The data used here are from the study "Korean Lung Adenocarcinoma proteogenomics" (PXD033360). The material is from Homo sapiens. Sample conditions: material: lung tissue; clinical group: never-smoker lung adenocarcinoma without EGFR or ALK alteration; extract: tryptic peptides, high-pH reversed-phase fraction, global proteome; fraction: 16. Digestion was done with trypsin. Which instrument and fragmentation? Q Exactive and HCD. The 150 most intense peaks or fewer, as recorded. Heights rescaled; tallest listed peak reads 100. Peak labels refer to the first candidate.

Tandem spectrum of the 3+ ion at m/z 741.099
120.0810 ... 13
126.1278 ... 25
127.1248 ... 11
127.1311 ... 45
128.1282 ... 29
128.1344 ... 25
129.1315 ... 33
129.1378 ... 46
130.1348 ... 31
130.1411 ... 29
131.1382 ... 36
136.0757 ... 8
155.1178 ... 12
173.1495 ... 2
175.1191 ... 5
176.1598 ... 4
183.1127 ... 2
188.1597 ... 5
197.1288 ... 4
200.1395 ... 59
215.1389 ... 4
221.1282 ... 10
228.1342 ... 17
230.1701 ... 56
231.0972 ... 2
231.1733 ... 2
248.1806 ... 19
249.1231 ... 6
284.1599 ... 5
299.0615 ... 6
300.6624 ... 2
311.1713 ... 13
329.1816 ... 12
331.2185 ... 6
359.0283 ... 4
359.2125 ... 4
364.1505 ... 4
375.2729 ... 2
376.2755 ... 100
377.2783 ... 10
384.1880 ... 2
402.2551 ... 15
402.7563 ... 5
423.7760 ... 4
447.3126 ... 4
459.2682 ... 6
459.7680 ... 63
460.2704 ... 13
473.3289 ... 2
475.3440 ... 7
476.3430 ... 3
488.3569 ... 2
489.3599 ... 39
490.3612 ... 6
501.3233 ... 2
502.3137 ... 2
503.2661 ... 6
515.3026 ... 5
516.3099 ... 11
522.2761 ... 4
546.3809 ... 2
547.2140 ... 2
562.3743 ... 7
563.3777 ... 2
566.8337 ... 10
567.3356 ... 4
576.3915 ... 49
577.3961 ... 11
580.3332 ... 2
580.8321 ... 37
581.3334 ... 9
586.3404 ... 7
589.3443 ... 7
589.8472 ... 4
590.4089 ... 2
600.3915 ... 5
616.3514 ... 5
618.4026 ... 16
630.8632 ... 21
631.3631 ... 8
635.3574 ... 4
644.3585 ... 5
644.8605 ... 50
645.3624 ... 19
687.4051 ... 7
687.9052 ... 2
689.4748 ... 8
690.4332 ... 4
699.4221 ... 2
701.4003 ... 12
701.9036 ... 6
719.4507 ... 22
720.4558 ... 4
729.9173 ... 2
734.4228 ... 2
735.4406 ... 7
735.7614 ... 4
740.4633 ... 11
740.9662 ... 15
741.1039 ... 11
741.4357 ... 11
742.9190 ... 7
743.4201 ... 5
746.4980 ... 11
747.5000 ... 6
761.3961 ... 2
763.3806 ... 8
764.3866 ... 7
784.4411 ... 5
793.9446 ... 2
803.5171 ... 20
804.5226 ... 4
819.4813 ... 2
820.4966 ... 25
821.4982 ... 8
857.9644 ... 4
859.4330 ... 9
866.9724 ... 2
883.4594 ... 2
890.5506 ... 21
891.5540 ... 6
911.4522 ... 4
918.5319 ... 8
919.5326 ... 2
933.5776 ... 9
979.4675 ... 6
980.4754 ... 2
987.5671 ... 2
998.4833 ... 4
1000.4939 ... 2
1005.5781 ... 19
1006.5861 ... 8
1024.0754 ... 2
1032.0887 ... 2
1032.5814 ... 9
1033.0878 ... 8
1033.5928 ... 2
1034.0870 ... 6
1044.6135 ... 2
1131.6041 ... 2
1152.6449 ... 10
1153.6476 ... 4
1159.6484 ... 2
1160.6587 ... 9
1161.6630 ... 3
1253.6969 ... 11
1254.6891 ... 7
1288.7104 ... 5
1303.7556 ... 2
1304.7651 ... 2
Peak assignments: y1 at 376.2755 | b4²⁺ at 459.7680 | tag ion at 230.1701 | b7²⁺ at 644.8605 | reporter ion at 129.1378 | reporter ion at 127.1311 | y2 at 489.3599 | b6²⁺ at 580.8321 | reporter ion at 131.1382 | reporter ion at 129.1315 | reporter ion at 130.1348 | reporter ion at 128.1282 | reporter ion at 130.1411 | reporter ion at 128.1344 | y5 at 820.4966 | reporter ion at 126.1278 | y4 at 719.4507 | b7²⁺ iso1 at 645.3624 | y3 at 618.4026 | b3²⁺ at 402.2551 | b4²⁺ iso1 at 460.2704 | b8²⁺ at 701.4003 | prec³⁺ at 741.1039 | reporter ion at 127.1248 | b5²⁺ at 516.3099 | prec³⁺ iso1 at 741.4357 | y1 iso1 at 377.2783 | b6 at 1160.6587 | y6 at 933.5776 | b6²⁺ iso1 at 581.3334 | y5 iso1 at 821.4982 | b4 at 918.5319 | b9-H2O²⁺ at 742.9190 | y2 iso1 at 490.3612 | b8²⁺ iso1 at 701.9036 | b1 at 331.2185 | b9-H2O²⁺ iso1 at 743.4201 | b7 at 1288.7104 | y3-H2O at 600.3915 | b3²⁺ iso1 at 402.7563 | b11-H2O²⁺ at 857.9644 | internal LT at 215.1389 | internal LT-H2O at 197.1288 | y4 iso1 at 720.4558 | b6 iso1 at 1161.6630 | y9 iso1 at 1304.7651 | internal TE at 231.0972 | y9 at 1303.7556 | tag ion iso1 at 231.1733 | b10-NH3²⁺ at 793.9446 | b11²⁺ at 866.9724 | y7-NH3 at 1044.6135 | b4 iso1 at 919.5326
Match: [+229.1629]-TK[+229.1629]DDLEQLTTEIK[+229.1629]
Match confidence: 0.99
Molecular formula: C89[13C]12H172N19[15N]3O32
Cleavages seen: 11 of 12
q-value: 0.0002
From protein: Syntaxin-3 (STX3, Q13277)
Protein's organism: Homo sapiens
Order taken from the database: K2-D3
Probable second peptide in the scan: [+229.1629]-SEGPYFSLTSTEQSVK[+229.1629], charge 3, m/z 740.06; its peaks: y2 at 475.3440 | b3 at 503.2661 | y3 at 562.3743 | y4 at 690.4332 | b5 at 763.3806 | y5 at 819.4813